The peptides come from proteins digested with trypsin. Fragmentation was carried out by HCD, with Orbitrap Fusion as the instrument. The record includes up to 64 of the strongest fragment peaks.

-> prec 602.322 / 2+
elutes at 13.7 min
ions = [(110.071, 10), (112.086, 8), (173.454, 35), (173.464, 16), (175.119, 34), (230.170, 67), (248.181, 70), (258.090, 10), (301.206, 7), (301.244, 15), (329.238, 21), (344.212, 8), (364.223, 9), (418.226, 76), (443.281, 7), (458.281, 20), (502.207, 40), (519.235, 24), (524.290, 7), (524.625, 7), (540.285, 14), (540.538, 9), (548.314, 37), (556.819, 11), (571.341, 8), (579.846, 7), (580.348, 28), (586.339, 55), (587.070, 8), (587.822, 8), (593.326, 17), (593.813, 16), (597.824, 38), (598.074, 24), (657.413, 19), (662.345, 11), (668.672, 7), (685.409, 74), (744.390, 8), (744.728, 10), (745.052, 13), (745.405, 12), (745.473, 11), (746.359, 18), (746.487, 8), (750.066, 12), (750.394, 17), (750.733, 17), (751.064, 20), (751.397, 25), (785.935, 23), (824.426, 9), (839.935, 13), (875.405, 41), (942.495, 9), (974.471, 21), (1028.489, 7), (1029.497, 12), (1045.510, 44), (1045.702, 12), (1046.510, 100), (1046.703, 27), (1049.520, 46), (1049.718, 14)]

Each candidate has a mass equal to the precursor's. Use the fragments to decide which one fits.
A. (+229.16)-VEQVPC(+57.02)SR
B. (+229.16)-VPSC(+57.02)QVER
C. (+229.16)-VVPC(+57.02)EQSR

Best fit: A

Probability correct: 99%
Peak labels: 112.086: immonium R-NH3, 175.119: y1+, 230.170: whole tag, 301.244: a1+, 329.238: b1+, 458.281: b2+, 502.207: y4-NH3+, 519.235: y4+, 586.339: b3+, 593.813: parent-NH3++, 657.413: a4+, 685.409: b4+, 746.359: y6+, 875.405: y7+, 942.495: b6+